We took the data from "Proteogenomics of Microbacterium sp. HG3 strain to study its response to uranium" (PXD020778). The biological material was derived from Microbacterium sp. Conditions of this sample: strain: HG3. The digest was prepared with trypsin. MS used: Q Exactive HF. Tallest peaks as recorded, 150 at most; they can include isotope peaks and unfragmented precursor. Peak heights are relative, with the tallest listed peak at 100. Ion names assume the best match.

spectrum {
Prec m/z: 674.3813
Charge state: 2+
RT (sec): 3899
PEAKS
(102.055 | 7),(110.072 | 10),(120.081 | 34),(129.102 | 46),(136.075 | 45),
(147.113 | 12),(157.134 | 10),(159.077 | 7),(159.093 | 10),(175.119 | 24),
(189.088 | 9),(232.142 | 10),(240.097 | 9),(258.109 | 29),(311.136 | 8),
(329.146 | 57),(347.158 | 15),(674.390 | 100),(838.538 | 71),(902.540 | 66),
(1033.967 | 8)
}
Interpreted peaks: [(147.113, "y1 +K"), (902.540, "y8"), (189.088, "b2 +ST"), (347.158, "b4 +SA"), (129.102, "y1-H2O"), (838.538, "y8-CH4SO"), (258.109, "b3-H2O"), (329.146, "b4-H2O")]
Top hit: STSAVPIIM(+15.99)LTAK (good, 90%)
Error: +0.1 ppm
Cleavages seen: 4 of 12
Protein match: Response regulator transcription factor (NMQ05_13705, A0ACD4B3B3)
Order not fixed by the main ion series: S1-T2, S3-A4, P6-A12